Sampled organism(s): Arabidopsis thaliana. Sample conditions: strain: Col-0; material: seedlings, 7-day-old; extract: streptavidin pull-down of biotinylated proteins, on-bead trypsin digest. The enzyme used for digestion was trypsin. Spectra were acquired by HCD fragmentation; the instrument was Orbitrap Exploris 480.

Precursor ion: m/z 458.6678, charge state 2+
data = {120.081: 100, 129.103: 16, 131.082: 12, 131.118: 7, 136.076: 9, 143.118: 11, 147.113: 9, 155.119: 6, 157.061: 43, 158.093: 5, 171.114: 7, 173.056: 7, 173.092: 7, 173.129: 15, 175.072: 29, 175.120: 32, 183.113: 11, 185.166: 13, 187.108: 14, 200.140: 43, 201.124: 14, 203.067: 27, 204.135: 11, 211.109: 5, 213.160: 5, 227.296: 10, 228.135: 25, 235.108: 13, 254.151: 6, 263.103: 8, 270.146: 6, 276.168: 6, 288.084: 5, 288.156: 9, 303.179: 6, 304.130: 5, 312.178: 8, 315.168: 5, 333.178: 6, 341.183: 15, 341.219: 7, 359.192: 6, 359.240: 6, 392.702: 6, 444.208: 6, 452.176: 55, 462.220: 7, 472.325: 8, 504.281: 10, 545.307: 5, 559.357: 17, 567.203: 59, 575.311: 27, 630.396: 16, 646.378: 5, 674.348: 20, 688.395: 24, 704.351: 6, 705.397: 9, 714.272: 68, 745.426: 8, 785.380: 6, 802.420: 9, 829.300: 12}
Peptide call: SDFDC(mmts)QR [confident]
Precursor mass error: -0.5 ppm | Matched intensity: 40% | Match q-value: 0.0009 | Neutral mass: 915.321 Da | Residues the ladder does not order: none
Assigned peaks: 120.081 [imm(F)] | 158.093 [y1-17] | 175.072 [a2] | 175.120 [y1] | 203.067 [b2] | 303.179 [y2] | 452.176 [y3] | 567.203 [y4] | 714.272 [y5] | 829.300 [y6]